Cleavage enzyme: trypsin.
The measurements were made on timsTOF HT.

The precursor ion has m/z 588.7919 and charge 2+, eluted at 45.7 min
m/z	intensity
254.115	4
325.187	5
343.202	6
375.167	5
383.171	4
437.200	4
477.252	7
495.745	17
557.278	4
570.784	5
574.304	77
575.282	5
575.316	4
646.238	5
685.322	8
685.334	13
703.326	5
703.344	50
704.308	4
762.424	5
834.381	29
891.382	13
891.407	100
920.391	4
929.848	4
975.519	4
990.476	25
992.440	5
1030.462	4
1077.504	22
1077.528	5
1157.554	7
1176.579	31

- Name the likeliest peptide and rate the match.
  VSVGMEPAC(+57.02)VK (prob. 99%)

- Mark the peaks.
  325.187 → b4-H2O
343.202 → b4
437.200 → y8-H2O^2
477.252 → y4
495.745 → y9^2
557.278 → y5-NH3
574.304 → y5
685.334 → y6-H2O
703.344 → y6
834.381 → y7
891.407 → y8
990.476 → y9
1030.462 → b10
1077.504 → y10
1176.579 → precursor

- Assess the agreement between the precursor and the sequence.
  Against the calculated m/z of 588.7912, the error is +1.2 ppm.

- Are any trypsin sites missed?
  None.

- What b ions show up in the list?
  b4 and b10.

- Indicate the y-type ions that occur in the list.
  y4, y5, y6, y7, y8, y9 and y10.